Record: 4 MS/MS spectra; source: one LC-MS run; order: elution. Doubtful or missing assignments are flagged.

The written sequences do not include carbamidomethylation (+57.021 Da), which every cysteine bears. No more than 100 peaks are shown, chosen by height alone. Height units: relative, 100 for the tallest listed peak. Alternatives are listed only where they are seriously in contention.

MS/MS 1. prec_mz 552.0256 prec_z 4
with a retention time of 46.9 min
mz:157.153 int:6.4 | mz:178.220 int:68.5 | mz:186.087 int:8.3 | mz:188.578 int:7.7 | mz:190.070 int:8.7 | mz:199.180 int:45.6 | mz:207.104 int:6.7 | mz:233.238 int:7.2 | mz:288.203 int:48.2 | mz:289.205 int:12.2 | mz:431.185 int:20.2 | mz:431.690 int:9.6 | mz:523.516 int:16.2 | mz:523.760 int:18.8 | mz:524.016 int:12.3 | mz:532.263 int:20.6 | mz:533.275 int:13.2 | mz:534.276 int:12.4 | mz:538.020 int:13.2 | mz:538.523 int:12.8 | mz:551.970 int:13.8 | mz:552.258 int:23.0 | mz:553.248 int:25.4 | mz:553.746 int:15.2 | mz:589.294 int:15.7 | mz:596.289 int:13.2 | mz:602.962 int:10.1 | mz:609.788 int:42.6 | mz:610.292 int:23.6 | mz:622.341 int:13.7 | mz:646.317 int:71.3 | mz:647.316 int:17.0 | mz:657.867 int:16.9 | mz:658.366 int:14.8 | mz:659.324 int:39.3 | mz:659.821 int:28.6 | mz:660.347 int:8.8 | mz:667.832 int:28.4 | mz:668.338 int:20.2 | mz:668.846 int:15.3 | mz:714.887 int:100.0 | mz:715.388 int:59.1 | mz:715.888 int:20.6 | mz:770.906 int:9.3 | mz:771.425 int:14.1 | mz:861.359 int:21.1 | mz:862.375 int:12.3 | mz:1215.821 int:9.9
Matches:
- GHDEREHPFLVK[+114.0429]GGEDLR, 90%
Modifications: a diglycine remnant of ubiquitin on K12
Calculated monoisotopic mass: 2204.0723 Da
Error: +0.5 ppm
Residues whose order the peaks leave open: G1-H7, P8-L10, G14-D16, L17-R18
Assignments:
m/z 646.317: y6
m/z 288.203: y2
m/z 609.788: b10++
m/z 659.324: b11++
m/z 659.821: b11++ 13C
m/z 610.292: b10++ 13C
m/z 861.359: b7
m/z 431.185: b7++
m/z 647.316: y6 13C
m/z 589.294: y5
m/z 289.205: y2 13C
m/z 431.690: b7++ 13C

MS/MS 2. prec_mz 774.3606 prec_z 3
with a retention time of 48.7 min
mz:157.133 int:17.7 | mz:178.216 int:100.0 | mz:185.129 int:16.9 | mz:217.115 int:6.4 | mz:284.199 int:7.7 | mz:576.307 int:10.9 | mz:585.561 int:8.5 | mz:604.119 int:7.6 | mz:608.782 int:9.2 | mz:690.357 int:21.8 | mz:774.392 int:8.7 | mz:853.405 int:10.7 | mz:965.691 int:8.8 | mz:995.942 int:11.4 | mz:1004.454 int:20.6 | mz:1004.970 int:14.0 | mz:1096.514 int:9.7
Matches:
- AIEPQK[+114.0429]EEADENYNSVNTR, 90%
Modifications: a diglycine remnant of ubiquitin on K6
Calculated monoisotopic mass: 2320.0567 Da
Error: +1.4 ppm
Residues whose order the peaks leave open: A1-I2, P4-D10, E11-N12, S15-R19
Assignments:
m/z 690.357: y6
m/z 1004.454: y16++
m/z 157.133: a2
m/z 185.129: b2
m/z 995.942: y16-NH3++
m/z 576.307: y5
m/z 853.405: y7
m/z 1096.514: y9

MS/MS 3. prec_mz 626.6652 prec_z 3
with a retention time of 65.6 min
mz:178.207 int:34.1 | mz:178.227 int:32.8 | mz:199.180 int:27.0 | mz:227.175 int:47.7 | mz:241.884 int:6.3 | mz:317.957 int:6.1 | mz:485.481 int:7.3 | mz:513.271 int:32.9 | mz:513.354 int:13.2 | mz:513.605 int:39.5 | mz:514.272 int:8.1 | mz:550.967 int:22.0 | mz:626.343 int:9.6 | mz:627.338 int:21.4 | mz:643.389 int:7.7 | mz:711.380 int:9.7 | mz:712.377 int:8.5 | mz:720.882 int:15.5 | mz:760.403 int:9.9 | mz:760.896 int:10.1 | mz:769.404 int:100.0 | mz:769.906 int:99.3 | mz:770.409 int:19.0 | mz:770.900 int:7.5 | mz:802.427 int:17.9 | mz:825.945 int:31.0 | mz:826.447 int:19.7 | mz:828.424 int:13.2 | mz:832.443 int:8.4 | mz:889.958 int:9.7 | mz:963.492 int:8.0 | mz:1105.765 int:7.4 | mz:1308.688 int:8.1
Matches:
- VDK[+114.0429]ITEYLCEPLRK, 90%
Modifications: a diglycine remnant of ubiquitin on K3
Calculated monoisotopic mass: 1876.9717 Da
Error: +1.1 ppm
Residues whose order the peaks leave open: T5-Y7, C9-E10, P11-K14
Assignments:
m/z 802.427: y6
m/z 513.354: y4
m/z 711.380: y11++
m/z 889.958: y13++
m/z 832.443: y12++
m/z 1308.688: y10
m/z 963.492: b7

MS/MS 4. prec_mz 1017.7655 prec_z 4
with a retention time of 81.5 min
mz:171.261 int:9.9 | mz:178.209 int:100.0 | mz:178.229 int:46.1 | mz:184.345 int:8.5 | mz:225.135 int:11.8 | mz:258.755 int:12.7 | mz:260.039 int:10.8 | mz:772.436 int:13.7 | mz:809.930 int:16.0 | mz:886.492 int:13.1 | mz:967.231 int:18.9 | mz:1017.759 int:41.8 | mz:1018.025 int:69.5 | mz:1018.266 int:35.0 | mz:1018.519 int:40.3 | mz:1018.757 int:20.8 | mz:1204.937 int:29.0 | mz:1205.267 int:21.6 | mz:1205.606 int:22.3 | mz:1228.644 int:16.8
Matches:
- VSQAAADLK[+114.0429]QFCLQNAQHDPLLTGVSSSTNPFRPQK, 60%
Assignments:
m/z 1017.759: precursor++++
m/z 809.930: y15++
m/z 772.436: y6
m/z 886.492: y7

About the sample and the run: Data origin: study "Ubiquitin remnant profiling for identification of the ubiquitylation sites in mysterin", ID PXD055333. Species sampled: Homo sapiens. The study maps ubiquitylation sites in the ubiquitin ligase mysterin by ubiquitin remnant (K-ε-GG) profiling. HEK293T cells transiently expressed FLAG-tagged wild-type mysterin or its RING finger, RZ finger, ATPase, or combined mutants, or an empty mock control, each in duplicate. Sample details: strain: HEK293T; material: cells; extract: K-ε-GG ubiquitin remnant peptide enrichment. Digestion: trypsin. Mass spectrometer: Orbitrap Fusion Lumos. Fragmentation method: HCD.